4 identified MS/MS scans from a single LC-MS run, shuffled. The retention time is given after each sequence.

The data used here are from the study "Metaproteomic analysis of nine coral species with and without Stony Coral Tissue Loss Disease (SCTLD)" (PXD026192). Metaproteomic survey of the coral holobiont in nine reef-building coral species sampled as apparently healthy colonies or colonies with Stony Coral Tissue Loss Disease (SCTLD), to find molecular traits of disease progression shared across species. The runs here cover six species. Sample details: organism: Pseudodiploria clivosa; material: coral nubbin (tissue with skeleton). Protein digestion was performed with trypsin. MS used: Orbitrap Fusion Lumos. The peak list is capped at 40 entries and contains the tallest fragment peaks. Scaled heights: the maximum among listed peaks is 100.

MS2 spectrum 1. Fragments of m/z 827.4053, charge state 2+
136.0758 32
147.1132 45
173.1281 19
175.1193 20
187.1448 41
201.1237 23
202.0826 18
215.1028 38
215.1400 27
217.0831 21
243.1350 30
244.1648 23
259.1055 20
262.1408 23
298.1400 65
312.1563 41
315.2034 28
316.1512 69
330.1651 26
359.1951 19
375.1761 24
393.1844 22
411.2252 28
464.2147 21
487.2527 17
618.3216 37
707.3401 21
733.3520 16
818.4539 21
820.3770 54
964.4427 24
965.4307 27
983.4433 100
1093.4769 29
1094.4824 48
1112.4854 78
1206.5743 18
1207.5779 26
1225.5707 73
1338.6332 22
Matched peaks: 147.11 y1; 618.32 y5; 733.35 y6; 820.38 y7; 983.44 y8; 1112.49 y9; 1225.57 y10; 215.10 b2; 316.15 b3; 359.20 y3-17; 487.25 y4-17; 965.43 y8-18; 1094.48 y9-18; 298.14 b3-18; 411.23 b4-18; 187.14 int(TI-28); 215.14 int(TI); 217.08 int(DT); 243.14 int(LE); 312.16 int(DTI-18); 330.17 int(DTI); 136.08 Y immonium
Peptide candidates:
1) VDTILEYSN[Deamidated]NQQTK - 0.95
Recorded at 38.1 min

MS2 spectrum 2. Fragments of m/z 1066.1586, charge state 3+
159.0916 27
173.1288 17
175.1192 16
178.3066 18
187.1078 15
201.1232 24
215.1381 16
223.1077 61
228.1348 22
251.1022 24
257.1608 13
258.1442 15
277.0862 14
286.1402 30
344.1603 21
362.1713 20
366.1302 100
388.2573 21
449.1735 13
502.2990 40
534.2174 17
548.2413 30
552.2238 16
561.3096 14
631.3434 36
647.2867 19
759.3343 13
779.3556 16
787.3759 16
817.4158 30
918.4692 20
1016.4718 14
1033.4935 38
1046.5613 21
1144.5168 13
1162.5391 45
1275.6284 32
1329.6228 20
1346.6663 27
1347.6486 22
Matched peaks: 388.26 y3; 502.30 y4; 631.34 y5; 817.42 y6; 918.47 y7; 1033.49 y8; 1162.54 y9; 1275.63 y10; 1346.67 y11; 251.10 b2; 366.13 b3; 552.22 b5; 779.36 b7; 257.16 y2-18; 258.14 y2-17; 1016.47 y8-17; 1144.52 y9-18; 1329.62 y11-17; 534.22 b5-18; 223.11 a2; 173.13 int(SI-28); 187.11 int(VS); 201.12 int(SI); 228.13 int(IN); 277.09 int(M[Oxidation]E); 344.16 int(PYT-18); 362.17 int(PYT); 449.17 int(TM[Oxidation]EA); 159.09 W immonium
Peptide candidates:
1) SYN[Deamidated]VSINPYTWFTM[Oxidation]EALEDTWENLQK - 0.95
Recorded at 73.2 min

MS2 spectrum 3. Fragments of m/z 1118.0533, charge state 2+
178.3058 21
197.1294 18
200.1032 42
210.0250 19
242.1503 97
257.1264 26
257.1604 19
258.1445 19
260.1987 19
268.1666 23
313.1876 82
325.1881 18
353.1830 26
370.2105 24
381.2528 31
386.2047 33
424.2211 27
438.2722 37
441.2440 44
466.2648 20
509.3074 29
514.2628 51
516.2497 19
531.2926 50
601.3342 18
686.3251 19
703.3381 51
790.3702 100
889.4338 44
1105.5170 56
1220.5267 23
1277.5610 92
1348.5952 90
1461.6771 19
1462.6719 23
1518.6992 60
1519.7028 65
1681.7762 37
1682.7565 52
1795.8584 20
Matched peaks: 531.29 y4; 703.34 y6; 790.37 y7; 889.43 y8; 1105.52 y10; 1220.53 y11; 1277.56 y12; 1348.60 y13; 1461.68 y14; 1518.70 y15; 1681.78 y16; 242.15 b3; 313.19 b4; 441.24 b5; 257.16 y2-18; 258.14 y2-17; 386.20 y3-17; 514.26 y4-17; 424.22 b5-17; 200.10 int(AQ); 257.13 int(QQ); 370.21 int(GIAQ); 1462.67 y14 iso1; 1519.70 y15 iso1
Peptide candidates:
1) AGIAQLYGIAGDTN[Deamidated]VSGDQQQK - 0.98
Recorded at 49.0 min

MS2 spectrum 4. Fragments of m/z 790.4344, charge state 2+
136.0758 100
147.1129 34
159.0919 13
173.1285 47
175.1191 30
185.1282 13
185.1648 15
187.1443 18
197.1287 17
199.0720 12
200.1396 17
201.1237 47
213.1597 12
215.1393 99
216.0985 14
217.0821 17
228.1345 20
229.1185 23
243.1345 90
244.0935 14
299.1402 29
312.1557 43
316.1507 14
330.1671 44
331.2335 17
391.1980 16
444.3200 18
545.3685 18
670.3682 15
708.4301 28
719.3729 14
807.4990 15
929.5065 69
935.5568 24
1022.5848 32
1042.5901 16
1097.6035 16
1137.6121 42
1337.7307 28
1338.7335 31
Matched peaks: 147.11 y1; 331.23 y3; 444.32 y4; 545.37 y5; 708.43 y6; 807.50 y7; 935.56 y9; 1022.58 y10; 1137.61 y11; 1337.73 y13; 243.13 b2; 330.17 b3; 312.16 b3-18; 215.14 a2; 173.13 int(SL-28); 185.13 int(LA); 199.07 int(ES-18); 201.12 int(SL); 216.10 int(SGA); 217.08 int(ES); 228.13 int(GAV); 229.12 int(LD); 316.15 int(SLD); 391.20 int(GAVY); 136.08 Y immonium; 1338.73 y13 iso1
Peptide candidates:
1) IESLDSGAVYTLALK - 0.99
Recorded at 52.8 min